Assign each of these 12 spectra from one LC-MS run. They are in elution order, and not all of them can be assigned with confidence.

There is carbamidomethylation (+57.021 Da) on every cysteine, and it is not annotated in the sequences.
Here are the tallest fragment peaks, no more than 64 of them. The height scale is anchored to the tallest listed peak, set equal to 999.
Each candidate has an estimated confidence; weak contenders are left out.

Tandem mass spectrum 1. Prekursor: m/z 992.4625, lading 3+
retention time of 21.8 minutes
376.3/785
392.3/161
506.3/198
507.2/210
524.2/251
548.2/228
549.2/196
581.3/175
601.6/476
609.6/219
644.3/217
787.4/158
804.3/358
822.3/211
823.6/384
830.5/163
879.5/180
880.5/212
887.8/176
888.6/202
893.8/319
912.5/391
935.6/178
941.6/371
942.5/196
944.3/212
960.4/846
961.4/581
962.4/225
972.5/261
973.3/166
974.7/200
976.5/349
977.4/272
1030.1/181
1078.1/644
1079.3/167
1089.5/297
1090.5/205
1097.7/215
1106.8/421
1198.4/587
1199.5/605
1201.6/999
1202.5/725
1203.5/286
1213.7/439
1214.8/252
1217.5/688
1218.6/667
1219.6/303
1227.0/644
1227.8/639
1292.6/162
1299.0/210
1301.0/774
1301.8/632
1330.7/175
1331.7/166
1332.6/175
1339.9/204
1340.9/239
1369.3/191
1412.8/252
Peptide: GPSGPQGPSGPP(ox)GP(ox)KGNSGEP(ox)GAP(ox)GNKGDTGAK
Match confidence: 0.30
Other contenders: -
What each peak is: 376.3 = y4, 506.3 = b6-H2O, 507.2 = b6-NH3, 524.2 = b6, 548.2 = y6, 581.3 = b7, 822.3 = b10, 823.6 = y18++ or b19++, 830.5 = y9-NH3, 912.5 = y30+++, 944.3 = b21++ or y20++, 960.4 = y10, 961.4 = y10 isotope, 972.5 = y21++, 1089.5 = b13, 1090.5 = b13 isotope, 1198.4 = y26++, 1201.6 = y13, 1227.0 = y27++, 1301.0 = b29++

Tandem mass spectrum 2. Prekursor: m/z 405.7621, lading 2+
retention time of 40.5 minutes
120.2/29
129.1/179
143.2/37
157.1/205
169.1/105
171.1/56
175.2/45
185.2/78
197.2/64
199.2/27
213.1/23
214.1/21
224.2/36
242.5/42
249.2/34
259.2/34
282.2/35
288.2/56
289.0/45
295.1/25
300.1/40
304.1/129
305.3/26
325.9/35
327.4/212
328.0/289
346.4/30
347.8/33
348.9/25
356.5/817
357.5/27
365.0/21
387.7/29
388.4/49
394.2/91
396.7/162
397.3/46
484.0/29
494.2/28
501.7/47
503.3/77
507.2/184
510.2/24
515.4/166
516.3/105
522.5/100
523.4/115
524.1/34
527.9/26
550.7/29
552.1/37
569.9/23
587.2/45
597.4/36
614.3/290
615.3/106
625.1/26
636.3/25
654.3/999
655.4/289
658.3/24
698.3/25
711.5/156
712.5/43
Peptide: GVFIVAAK(+6)
Match confidence: 0.99
Other contenders: -
Modifications: a heavy SILAC label on K8 | Backbone bonds with an ion: 6 of 7 | Protein's organism: Mus musculus
What each peak is: 129.1 = a2, 157.1 = b2, 224.2 = y2, 295.1 = y3, 304.1 = b3, 328.0 = y6++, 394.2 = y4, 396.7 = p-H2O++, 507.2 = y5, 516.3 = b5, 654.3 = y6, 655.4 = y6 isotope, 658.3 = b7

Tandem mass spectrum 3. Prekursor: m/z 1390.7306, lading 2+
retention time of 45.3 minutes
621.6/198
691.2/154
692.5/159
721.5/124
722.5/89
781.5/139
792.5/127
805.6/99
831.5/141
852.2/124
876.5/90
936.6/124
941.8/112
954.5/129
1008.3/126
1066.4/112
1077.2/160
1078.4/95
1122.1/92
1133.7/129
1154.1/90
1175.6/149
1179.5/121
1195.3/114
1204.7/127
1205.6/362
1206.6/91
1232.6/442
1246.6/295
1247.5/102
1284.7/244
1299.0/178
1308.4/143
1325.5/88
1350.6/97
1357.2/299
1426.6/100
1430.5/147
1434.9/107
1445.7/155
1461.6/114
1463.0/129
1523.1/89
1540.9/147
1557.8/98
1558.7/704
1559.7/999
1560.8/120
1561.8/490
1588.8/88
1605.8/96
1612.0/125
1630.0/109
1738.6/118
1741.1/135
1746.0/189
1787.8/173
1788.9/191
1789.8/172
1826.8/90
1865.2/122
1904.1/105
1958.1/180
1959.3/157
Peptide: LASVPAGGAVAVSAAPGSAAPAAGSAPAAAEEK(+6)
Match confidence: 0.90
Other contenders: -
Modifications: a heavy SILAC label on K33 | Backbone bonds with an ion: 9 of 32
What each peak is: 721.5 = y7, 792.5 = y8, 876.5 = b11-H2O, 1175.6 = y13, 1204.7 = b15-H2O, 1205.6 = y29++, 1246.6 = y14, 1247.5 = y14 isotope, 1445.7 = b18-H2O, 1461.6 = y17, 1558.7 = y18, 1605.8 = b20, 1787.8 = y21, 1788.9 = y21 isotope, 1958.1 = y23

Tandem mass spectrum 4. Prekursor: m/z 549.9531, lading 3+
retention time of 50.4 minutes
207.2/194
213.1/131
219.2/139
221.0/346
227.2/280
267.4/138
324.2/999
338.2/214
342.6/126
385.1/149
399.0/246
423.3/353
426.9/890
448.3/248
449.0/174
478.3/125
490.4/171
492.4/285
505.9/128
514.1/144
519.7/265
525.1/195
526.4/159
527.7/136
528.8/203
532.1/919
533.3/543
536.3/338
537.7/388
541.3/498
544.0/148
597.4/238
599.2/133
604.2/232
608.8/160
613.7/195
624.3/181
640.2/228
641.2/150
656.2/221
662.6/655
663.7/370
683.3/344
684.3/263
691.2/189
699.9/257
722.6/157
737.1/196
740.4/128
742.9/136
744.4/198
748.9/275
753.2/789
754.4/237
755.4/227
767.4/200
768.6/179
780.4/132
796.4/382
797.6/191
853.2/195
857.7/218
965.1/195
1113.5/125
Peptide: DHADSNIVIM(ox)LVGNK(+6)
Match confidence: 0.99
Other contenders: -
Modifications: oxidation on M10 and a heavy SILAC label on K15 | Backbone bonds with an ion: 8 of 14
What each peak is: 324.2 = y3 or b3, 399.0 = y7++, 423.3 = y4, 426.9 = b8++, 448.3 = y8++, 526.4 = b5, 536.3 = y5, 544.0 = p-H2O+++, 613.7 = b11++, 640.2 = b6, 662.6 = y12++ or b12++, 683.3 = y6, 691.2 = b13++, 753.2 = b7, 796.4 = y7

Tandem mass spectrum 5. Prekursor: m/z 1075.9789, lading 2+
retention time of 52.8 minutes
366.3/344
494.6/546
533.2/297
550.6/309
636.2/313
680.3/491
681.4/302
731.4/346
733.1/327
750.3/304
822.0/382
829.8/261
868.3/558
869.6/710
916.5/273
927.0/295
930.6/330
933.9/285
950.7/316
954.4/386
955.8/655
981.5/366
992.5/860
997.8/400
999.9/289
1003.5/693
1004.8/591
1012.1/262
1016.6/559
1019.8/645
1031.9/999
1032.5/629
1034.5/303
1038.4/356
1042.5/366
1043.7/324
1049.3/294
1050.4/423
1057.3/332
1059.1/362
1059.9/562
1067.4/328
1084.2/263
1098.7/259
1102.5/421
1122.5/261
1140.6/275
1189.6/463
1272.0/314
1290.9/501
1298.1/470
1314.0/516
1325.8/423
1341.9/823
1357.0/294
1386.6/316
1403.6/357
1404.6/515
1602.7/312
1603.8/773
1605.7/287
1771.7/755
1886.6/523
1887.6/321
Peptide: CEMEAQNQEYNM(ox)LLDIK(+6)
Match confidence: 0.55
Other contenders: -
What each peak is: 494.6 = y4, 550.6 = b4, 731.4 = b6-H2O, 1031.9 = y8, 1067.4 = p-H2O++

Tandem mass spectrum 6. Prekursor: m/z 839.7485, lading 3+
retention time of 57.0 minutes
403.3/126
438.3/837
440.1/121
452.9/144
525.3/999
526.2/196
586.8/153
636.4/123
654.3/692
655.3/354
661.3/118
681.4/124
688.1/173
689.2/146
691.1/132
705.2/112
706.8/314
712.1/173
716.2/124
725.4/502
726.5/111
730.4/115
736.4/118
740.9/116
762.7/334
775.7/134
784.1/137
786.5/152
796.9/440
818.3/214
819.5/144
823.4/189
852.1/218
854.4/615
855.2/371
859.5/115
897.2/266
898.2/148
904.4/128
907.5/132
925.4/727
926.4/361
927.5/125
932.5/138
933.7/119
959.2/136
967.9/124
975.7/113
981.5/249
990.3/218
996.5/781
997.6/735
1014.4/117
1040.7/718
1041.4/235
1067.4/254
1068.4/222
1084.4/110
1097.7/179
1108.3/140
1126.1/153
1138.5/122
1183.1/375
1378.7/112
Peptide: SSM(ox)K(+6)TLAYLFSGAAAAAEAESGGGGGK(+6)
Match confidence: 0.99
Other contenders: -
Modifications: oxidation on M3, a heavy SILAC label on K4 and a heavy SILAC label on K27 | Backbone bonds with an ion: 13 of 26 | Protein's organism: Mus musculus
What each peak is: 438.3 = y6, 452.9 = b8++, 525.3 = y7, 526.2 = y7 isotope, 654.3 = y8, 655.3 = y8 isotope, 681.4 = b13-H2O++, 725.4 = y9, 726.5 = y9 isotope, 796.9 = b16++, 823.4 = b17-H2O++, 854.4 = y10, 855.2 = y10 isotope, 897.2 = b18++, 904.4 = b8, 907.5 = y11-H2O, 925.4 = y11, 926.4 = y11 isotope, 932.5 = b19++, 996.5 = y12, 1040.7 = b21++, 1067.4 = y13, 1097.7 = b23++, 1126.1 = b24++, 1138.5 = y14, 1183.1 = b26++

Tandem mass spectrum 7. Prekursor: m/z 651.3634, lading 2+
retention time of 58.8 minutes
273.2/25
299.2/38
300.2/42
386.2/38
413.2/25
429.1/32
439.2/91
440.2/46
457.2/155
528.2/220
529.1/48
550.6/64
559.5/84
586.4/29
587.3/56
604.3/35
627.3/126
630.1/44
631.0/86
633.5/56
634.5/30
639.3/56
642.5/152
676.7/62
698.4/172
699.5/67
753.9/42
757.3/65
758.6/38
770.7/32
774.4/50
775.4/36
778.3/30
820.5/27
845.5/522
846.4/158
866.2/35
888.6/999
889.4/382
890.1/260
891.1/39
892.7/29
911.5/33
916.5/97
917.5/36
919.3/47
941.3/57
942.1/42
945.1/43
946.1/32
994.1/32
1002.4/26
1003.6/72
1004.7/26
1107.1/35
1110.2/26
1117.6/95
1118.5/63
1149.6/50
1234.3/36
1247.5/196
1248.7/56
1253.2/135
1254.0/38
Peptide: LANSAFAVDLFK(+6)
Match confidence: 0.99
Other contenders: -
Modifications: a heavy SILAC label on K12 | Backbone bonds with an ion: 10 of 11 | Protein's organism: Mus musculus
What each peak is: 299.2 = b3, 300.2 = y2, 386.2 = b4, 413.2 = y3, 429.1 = a5, 439.2 = b5-H2O, 457.2 = b5, 528.2 = y4, 529.1 = y4 isotope, 559.5 = y10++, 587.3 = b6-NH3, 604.3 = b6, 627.3 = y5, 642.5 = p-H2O++, 698.4 = y6, 699.5 = y6 isotope, 757.3 = b8-NH3, 774.4 = b8, 845.5 = y7, 846.4 = y7 isotope, 916.5 = y8, 917.5 = y8 isotope, 1002.4 = b10, 1003.6 = y9, 1004.7 = y9 isotope, 1117.6 = y10, 1118.5 = y10 isotope, 1149.6 = b11

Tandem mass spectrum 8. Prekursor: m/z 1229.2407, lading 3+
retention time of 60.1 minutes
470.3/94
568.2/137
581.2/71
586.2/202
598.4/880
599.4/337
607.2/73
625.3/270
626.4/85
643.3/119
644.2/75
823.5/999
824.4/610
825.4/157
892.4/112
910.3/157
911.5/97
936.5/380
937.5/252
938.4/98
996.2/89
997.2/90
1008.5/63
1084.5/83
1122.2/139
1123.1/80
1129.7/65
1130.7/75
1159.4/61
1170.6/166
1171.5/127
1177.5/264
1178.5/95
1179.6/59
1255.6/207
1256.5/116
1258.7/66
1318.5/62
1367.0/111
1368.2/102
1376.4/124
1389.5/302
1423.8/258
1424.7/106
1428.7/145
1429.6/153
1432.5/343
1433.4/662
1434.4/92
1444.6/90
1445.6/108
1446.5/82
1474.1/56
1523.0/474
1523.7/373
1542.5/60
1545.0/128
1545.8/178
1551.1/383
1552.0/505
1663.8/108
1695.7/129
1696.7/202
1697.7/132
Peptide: TGDSGPAGPP(ox)GPP(ox)GPPGPP(ox)GPPSGGYDFSFLPQPPQEK
Match confidence: 0.30
Other contenders: TGDSGPAGPP(ox)GPP(ox)GPP(ox)GPPGPPSGGYDFSFLPQPPQEK (0.05)
What each peak is (first sequence): 568.2 = b7-H2O, 581.2 = y5-NH3, 586.2 = b7, 598.4 = y5, 599.4 = y5 isotope, 625.3 = b8-H2O, 626.4 = b8-H2O isotope, 643.3 = b8, 823.5 = y7, 824.4 = y7 isotope, 892.4 = b11-H2O, 910.3 = b11, 911.5 = b11 isotope, 936.5 = y8, 937.5 = y8 isotope, 996.2 = y18++, 1008.5 = b24-H2O++, 1129.7 = y21++, 1159.4 = b14-H2O, 1170.6 = y10, 1171.5 = y10 isotope, 1177.5 = b14, 1178.5 = b14 isotope, 1258.7 = b28++, 1428.7 = b17, 1429.6 = b17 isotope, 1432.5 = b31++, 1474.1 = y29++, 1545.0 = b33++, 1551.1 = y31++, 1663.8 = y34++, 1695.7 = b20, 1696.7 = b36-H2O++

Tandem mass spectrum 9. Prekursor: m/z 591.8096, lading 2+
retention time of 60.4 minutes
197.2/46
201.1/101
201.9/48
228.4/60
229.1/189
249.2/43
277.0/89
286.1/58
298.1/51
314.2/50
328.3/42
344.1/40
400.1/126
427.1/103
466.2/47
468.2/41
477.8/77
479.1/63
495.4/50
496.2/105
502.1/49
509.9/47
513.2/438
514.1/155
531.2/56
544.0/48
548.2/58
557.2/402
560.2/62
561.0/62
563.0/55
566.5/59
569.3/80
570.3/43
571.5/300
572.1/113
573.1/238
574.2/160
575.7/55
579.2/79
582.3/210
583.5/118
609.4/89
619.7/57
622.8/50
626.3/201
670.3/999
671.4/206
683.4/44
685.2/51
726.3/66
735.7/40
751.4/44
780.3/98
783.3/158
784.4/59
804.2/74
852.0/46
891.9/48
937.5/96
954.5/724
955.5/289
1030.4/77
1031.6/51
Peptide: DIGNIISDAMK(+6)
Match confidence: 0.99
Other contenders: -
Modifications: a heavy SILAC label on K11 | Backbone bonds with an ion: 6 of 10 | Protein's organism: Mus musculus
What each peak is: 201.1 = a2, 229.1 = b2, 286.1 = b3, 400.1 = b4, 477.8 = y9++, 496.2 = b5-NH3, 513.2 = b5, 514.1 = b5 isotope, 557.2 = y5, 626.3 = b6, 670.3 = y6, 671.4 = y6 isotope, 783.3 = y7, 784.4 = y7 isotope, 937.5 = y9-NH3, 954.5 = y9, 955.5 = y9 isotope, 1030.4 = b10

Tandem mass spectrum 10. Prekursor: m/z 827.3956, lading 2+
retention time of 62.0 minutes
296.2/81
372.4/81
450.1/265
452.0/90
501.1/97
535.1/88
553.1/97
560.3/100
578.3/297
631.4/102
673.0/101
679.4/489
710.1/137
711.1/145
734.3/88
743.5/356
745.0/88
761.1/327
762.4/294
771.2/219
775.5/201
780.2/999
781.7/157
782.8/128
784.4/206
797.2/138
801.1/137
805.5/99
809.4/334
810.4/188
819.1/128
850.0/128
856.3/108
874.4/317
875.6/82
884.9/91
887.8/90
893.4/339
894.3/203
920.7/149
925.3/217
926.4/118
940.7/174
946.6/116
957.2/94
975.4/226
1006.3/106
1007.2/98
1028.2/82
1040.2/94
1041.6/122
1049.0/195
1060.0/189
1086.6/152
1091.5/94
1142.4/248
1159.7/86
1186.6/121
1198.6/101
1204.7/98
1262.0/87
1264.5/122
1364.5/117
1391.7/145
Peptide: Q(deam)FLEELLTTQCDR
Match confidence: 0.98
Other contenders: -
Modifications: deamidation on Q1 | Backbone bonds with an ion: 8 of 12
What each peak is: 450.1 = y3, 501.1 = b4-H2O, 578.3 = y4, 679.4 = y5, 761.1 = b6, 780.2 = y6, 856.3 = b7-H2O, 874.4 = b7, 875.6 = b7 isotope, 893.4 = y7, 894.3 = y7 isotope, 975.4 = b8, 1006.3 = y8, 1186.6 = b10-H2O, 1204.7 = b10, 1264.5 = y10, 1364.5 = b11

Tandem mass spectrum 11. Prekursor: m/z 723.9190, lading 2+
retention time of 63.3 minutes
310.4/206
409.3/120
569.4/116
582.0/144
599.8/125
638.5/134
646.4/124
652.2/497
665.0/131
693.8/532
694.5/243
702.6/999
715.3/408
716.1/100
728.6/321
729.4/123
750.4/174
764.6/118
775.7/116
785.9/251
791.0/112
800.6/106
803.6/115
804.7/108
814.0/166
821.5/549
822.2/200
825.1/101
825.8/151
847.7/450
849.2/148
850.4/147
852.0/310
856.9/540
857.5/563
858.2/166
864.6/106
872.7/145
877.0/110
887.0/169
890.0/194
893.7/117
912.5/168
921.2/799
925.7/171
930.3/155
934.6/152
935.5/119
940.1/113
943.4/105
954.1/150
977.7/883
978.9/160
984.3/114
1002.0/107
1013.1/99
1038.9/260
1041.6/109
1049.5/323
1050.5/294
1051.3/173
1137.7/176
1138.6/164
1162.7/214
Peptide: (carb)-QIIDAINKVVYK
Match confidence: 0.80
Other contenders: (carb)-QIIDIANKVVYK (0.05)
What each peak is (first sequence): 310.4 = y2, 409.3 = y3, 582.0 = y10++, 638.5 = y11++, 715.3 = p-H2O++, 750.4 = y6, 934.6 = y8, 1049.5 = y9, 1137.7 = b10, 1162.7 = y10

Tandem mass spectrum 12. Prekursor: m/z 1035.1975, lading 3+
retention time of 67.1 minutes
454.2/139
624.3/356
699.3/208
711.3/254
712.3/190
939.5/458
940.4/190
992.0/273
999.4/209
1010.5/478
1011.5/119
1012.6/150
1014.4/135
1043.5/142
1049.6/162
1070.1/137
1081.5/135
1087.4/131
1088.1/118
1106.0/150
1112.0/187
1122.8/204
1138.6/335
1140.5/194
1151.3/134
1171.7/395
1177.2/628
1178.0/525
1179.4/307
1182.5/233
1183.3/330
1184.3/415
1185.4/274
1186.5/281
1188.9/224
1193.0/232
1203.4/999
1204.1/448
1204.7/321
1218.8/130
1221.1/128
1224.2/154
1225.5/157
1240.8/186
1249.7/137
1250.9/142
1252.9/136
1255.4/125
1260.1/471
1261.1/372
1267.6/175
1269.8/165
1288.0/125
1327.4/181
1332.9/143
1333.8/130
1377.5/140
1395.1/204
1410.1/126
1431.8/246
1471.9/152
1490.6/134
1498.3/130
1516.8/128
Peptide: LEEDVLPEMGIK(+6)EVFTEQADLSGITEAK(+6)
Match confidence: 0.90
Other contenders: -
Modifications: a heavy SILAC label on K12 and a heavy SILAC label on K28 | Backbone bonds with an ion: 9 of 27 | Protein's organism: Mus musculus
What each peak is: 454.2 = y4, 624.3 = y6, 699.3 = b6, 711.3 = y7, 939.5 = y9, 940.4 = y9 isotope, 1010.5 = y10, 1011.5 = y10 isotope, 1138.6 = y11, 1140.5 = b20++, 1203.4 = y22++, 1240.8 = b22++, 1260.1 = y23++ or b23-H2O++, 1267.6 = y12

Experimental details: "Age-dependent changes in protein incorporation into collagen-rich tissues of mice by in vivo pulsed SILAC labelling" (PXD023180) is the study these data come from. Sample from Mus musculus. Bone/cartilage: DTT/IAA, 4 M GuHCl, trypsin; plasma and cryomilled skin: urea/SDS extraction, methanol/chloroform precipitation, trypsin; C18 SPE. Nano-LC (50 cm EASY-Spray, 60 min gradient) on Orbitrap Fusion Lumos or Q Exactive HF. The sample was digested using trypsin. Ions fragmented via CID. Expect fragment mass errors of up to 0.5 m/z.